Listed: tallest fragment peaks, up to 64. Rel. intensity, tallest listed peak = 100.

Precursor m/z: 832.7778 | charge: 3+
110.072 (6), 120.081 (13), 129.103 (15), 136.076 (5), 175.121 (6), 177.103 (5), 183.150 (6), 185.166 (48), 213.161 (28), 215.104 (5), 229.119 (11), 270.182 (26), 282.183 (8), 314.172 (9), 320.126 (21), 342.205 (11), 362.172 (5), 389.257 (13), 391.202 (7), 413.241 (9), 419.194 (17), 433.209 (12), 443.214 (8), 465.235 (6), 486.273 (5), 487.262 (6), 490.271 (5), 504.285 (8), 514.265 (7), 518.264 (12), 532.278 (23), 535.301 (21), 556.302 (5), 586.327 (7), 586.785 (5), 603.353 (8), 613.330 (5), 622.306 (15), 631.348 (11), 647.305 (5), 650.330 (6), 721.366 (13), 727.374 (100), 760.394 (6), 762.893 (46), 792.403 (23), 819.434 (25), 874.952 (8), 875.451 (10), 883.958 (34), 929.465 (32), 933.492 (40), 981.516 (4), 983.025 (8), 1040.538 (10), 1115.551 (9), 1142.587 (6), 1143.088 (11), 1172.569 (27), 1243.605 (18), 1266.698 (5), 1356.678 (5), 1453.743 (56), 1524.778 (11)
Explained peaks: 727.37 is y14²⁺, 1453.74 is y14, 185.17 is a2, 762.89 is y15²⁺, 933.49 is y18²⁺, 883.96 is y17²⁺, 929.47 is y9, 213.16 is b2, 1172.57 is y11, 270.18 is b3, 819.43 is y16²⁺, 532.28 is b5, 792.40 is y8, 320.13 is int. GFD, 535.30 is y5, 1243.61 is y12, 419.19 is int. GFDV, 622.31 is y12²⁺, 120.08 is imm(F), 721.37 is y7, 433.21 is int. LGFD, 1143.09 is y22²⁺+i, 342.21 is int. VEL, 631.35 is b6, 229.12 is int. VE, 1524.78 is y15, 1040.54 is y20²⁺, 875.45 is y17-NH3²⁺, 1115.55 is y10, 314.17 is int. DVV, 413.24 is int. VELA, 603.35 is a6, 504.29 is a5, 443.21 is int. DVVE, 282.18 is int. LAP, 874.95 is y17-H2O²⁺, 983.03 is y19²⁺, 514.27 is b5-H2O, 1142.59 is y22²⁺, 110.07 is imm(H), 175.12 is y1, 465.24 is y9²⁺, 650.33 is y6, 586.79 is y11²⁺, 362.17 is int. FDV, 215.10 is int. DV, 1356.68 is y13, 981.52 is b19²⁺
Call: VLGFDVVELAPIAGWHAADFAAAR (confidence 0.99)
Matched intensity: 88%; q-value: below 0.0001; Protein: Agmatinase, putative (DVU_0421, Q72EZ7); Position in protein: 253-276; Species: Nitratidesulfovibrio vulgaris; Observed mass: 2495.312 Da; Residues whose order the peaks leave open: V1-L2, F20-A23

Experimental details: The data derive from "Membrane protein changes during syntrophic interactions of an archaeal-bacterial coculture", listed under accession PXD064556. The study covers Nitratidesulfovibrio vulgaris str. Hildenborough and Methanococcus maripaludis S2. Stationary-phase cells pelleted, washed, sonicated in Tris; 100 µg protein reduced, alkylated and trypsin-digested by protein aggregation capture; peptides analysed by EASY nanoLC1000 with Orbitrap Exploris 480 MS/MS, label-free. Proteolysis: trypsin. Fragmentation: HCD; instrument: Orbitrap Exploris 480.